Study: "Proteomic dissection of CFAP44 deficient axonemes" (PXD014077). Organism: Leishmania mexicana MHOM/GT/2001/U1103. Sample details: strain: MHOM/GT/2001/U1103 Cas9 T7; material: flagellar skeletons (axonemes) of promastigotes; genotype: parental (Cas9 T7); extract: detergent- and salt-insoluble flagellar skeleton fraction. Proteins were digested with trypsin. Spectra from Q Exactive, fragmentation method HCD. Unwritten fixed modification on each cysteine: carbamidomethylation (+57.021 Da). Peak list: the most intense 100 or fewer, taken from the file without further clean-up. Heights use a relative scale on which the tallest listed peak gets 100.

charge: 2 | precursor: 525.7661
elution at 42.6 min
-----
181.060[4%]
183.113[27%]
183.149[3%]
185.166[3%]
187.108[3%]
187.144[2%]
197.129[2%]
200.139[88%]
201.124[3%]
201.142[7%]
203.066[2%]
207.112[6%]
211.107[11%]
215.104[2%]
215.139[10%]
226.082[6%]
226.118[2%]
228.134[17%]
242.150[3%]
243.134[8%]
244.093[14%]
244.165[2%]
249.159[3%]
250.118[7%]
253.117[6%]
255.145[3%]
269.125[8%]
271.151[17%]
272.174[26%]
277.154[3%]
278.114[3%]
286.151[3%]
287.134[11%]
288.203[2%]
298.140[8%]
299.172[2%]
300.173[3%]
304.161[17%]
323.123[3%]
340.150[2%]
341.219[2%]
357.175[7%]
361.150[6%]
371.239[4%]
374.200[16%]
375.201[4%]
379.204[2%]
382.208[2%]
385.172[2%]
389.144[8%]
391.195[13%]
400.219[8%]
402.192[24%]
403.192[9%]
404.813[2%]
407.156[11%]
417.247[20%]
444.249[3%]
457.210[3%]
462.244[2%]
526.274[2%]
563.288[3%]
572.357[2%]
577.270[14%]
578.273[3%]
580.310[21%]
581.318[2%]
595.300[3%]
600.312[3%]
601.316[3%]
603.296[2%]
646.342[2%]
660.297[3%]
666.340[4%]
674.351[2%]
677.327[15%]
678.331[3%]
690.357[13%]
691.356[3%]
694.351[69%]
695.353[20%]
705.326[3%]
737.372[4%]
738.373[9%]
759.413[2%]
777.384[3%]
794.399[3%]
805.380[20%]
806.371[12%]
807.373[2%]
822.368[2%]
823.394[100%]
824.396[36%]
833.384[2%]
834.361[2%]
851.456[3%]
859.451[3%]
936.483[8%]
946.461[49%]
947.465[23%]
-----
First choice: NLENYLER, 99%
PTMs: none; Chemical formula: C45H71N13O16; Theoretical neutral mass: 1049.5142 Da; Bonds covered: 6 of 7; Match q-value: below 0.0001; Stretches of unproven order: E7-R8
Peak identities: 200.139 = a2 | 201.142 = a2 isotope | 211.107 = b2-NH3 | 215.139 = internal LE-CO | 226.082 = internal EN-H2O | 228.134 = b2 | 243.134 = internal LE | 244.093 = internal EN | 249.159 = internal YL-CO | 250.118 = internal NY-CO | 277.154 = internal YL | 278.114 = internal NY | 286.151 = y2-H2O | 287.134 = y2-NH3 | 304.161 = y2 | 340.150 = b3-NH3 | 357.175 = b3 | 389.144 = internal ENY-H2O | 391.195 = internal NYL | 400.219 = y3-NH3 | 407.156 = internal ENY | 417.247 = y3 | 563.288 = y4-NH3 | 580.310 = y4 | 581.318 = y4 isotope | 677.327 = y5-NH3 | 678.331 = y5-NH3 isotope | 694.351 = y5 | 695.353 = y5 isotope | 805.380 = y6-H2O | 806.371 = y6-NH3 | 807.373 = y6-NH3 isotope | 823.394 = y6 | 824.396 = y6 isotope | 936.483 = y7